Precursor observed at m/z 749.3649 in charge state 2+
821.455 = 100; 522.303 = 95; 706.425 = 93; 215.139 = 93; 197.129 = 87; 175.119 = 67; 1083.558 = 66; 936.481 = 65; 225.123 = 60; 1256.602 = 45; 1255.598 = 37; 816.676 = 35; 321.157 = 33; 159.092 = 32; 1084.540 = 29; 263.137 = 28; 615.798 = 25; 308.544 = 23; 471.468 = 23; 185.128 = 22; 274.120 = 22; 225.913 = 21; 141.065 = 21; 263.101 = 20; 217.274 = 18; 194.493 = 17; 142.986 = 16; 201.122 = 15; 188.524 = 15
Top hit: ELGDFDDAIALYR
How sure: 0.99
Also possible: -
PTMs: none
Elemental formula: C67H100N16O23
Bonds covered: 7 of 12
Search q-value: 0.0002
Protein's organism: Madurella mycetomatis
Residues whose order the peaks leave open: E1-L2, G3-D4, A8-I9, A10-Y12
Peak assignments: 175.119 (y1) | 185.128 (int(AI)) | 215.139 (a2) | 225.123 (b2-H2O) | 263.101 (int(DF)) | 321.157 (y2-NH3) | 522.303 (y4) | 706.425 (y6) | 821.455 (y7) | 936.481 (y8) | 1083.558 (y9) | 1255.598 (y11) | 1256.602 (y11+i)

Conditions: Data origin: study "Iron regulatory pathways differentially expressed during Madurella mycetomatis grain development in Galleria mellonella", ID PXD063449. The sample was sourced from Madurella mycetomatis. Conditions of this sample: strain: MM55; material: mycelia; treatment: iron limitation; time: 7 days; medium: iron-deplete yeast nitrogen base with glucose and glutamine, pH 6.5; extract: SDS lysate, FASP tryptic digest. The peptides result from digestion with trypsin. MS instrument: Q Exactive | fragmentation: HCD.